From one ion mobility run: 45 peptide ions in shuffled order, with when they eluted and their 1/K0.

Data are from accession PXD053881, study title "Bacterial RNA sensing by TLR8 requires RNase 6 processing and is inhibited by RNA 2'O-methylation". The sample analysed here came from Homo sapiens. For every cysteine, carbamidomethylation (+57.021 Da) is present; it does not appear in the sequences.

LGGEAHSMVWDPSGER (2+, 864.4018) RT 39.7 min; 1/K0 = 1.050
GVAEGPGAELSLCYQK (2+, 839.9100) RT 52.4 min; 1/K0 = 1.053
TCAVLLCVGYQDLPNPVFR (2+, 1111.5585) RT 85.9 min; 1/K0 = 1.239
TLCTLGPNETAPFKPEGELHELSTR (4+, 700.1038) RT 63.4 min; 1/K0 = 0.954
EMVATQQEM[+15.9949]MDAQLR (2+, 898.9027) RT 41.8 min; 1/K0 = 1.086
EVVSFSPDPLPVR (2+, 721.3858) RT 68.7 min; 1/K0 = 0.968
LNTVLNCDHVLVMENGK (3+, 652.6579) RT 73.2 min; 1/K0 = 0.849
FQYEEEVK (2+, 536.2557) RT 24.4 min; 1/K0 = 0.884
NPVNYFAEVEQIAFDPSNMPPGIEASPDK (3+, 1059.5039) RT 92.1 min; 1/K0 = 1.023
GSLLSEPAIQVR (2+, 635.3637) RT 56.1 min; 1/K0 = 0.931
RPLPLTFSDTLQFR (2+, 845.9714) RT 72.9 min; 1/K0 = 1.095
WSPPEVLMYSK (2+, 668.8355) RT 70.0 min; 1/K0 = 0.934
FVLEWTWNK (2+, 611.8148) RT 79.5 min; 1/K0 = 0.890
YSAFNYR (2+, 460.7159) RT 25.4 min; 1/K0 = 0.807
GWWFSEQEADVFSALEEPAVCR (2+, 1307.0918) RT 92.2 min; 1/K0 = 1.317
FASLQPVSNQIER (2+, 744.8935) RT 47.1 min; 1/K0 = 1.003
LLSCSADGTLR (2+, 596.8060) RT 27.3 min; 1/K0 = 0.890
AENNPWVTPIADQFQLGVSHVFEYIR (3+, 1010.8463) RT 93.6 min; 1/K0 = 1.042
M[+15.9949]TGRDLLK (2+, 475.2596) RT 22.0 min; 1/K0 = 0.851
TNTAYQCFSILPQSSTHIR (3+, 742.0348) RT 61.4 min; 1/K0 = 0.973
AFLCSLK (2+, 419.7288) RT 36.0 min; 1/K0 = 0.787
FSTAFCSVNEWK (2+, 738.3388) RT 61.6 min; 1/K0 = 0.986
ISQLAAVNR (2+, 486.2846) RT 18.8 min; 1/K0 = 0.818
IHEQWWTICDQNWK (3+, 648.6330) RT 67.8 min; 1/K0 = 0.824
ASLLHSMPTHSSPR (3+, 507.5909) RT 17.4 min; 1/K0 = 0.807
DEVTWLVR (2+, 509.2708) RT 60.7 min; 1/K0 = 0.840
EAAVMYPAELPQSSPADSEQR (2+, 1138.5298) RT 56.6 min; 1/K0 = 1.218
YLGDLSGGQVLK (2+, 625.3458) RT 51.6 min; 1/K0 = 0.945
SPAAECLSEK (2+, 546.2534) RT 10.4 min; 1/K0 = 0.865
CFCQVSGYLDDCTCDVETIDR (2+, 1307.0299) RT 71.1 min; 1/K0 = 1.304
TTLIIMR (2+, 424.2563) RT 42.0 min; 1/K0 = 0.769
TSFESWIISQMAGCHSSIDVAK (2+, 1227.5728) RT 85.7 min; 1/K0 = 1.404
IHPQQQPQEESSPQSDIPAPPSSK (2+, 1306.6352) RT 30.8 min; 1/K0 = 1.285
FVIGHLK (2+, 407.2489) RT 24.5 min; 1/K0 = 0.785
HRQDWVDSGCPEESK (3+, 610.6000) RT 12.1 min; 1/K0 = 0.832
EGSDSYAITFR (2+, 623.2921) RT 44.2 min; 1/K0 = 0.913
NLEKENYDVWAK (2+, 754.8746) RT 35.8 min; 1/K0 = 1.011
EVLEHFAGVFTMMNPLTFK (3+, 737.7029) RT 89.8 min; 1/K0 = 0.897
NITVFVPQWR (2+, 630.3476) RT 74.3 min; 1/K0 = 0.908
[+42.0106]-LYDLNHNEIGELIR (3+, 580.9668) RT 78.5 min; 1/K0 = 0.809
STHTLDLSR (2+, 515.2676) RT 11.3 min; 1/K0 = 0.841
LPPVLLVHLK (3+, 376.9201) RT 64.3 min; 1/K0 = 0.735
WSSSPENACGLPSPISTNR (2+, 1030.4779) RT 55.7 min; 1/K0 = 1.141
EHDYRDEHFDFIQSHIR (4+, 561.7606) RT 44.0 min; 1/K0 = 0.822
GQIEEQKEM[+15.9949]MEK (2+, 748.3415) RT 8.1 min; 1/K0 = 1.024